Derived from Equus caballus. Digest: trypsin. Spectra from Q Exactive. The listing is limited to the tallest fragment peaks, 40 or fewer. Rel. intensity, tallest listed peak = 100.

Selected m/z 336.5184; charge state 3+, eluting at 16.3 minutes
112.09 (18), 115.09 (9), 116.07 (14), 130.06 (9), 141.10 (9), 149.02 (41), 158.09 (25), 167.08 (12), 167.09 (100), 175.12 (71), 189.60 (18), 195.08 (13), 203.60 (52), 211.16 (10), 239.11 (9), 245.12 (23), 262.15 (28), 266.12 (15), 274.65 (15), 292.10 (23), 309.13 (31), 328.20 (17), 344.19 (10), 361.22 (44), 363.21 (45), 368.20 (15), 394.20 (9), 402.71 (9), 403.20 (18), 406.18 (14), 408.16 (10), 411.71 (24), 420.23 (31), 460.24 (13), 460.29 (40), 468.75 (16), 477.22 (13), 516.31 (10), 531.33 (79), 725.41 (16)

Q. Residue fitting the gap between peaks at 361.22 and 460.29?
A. It works out to 99.07, which fits valine (V) (residue mass 99.07).

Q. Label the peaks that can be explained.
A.
imm(R-NH3): 112.09
a2: 141.10
y1-NH3: 158.09
y1: 175.12
b4²⁺: 239.11
y2-NH3: 245.12
y2: 262.15
int H[Carbamidomethyl]A: 266.12
int NH[Carbamidomethyl]: 309.13
y3-NH3: 344.19
y3: 361.22
y6²⁺: 363.21
int PNH[Carbamidomethyl]: 406.18
y7-NH3²⁺: 411.71
y7²⁺: 420.23
y8-NH3²⁺: 460.24
y4: 460.29
y8²⁺: 468.75
b4: 477.22
y5: 531.33
y6: 725.41

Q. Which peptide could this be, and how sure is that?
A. APNH[Carbamidomethyl]AVVSR
Posterior probability: 90%

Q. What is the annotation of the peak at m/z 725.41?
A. m/z 725.41 is y6: the last 6 residues (HAVVSR), charge 1+.

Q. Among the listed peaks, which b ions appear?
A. b4.

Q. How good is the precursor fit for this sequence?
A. Since the calculated m/z is 336.5176, the error works out to +2.5 ppm.

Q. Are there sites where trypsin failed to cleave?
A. No.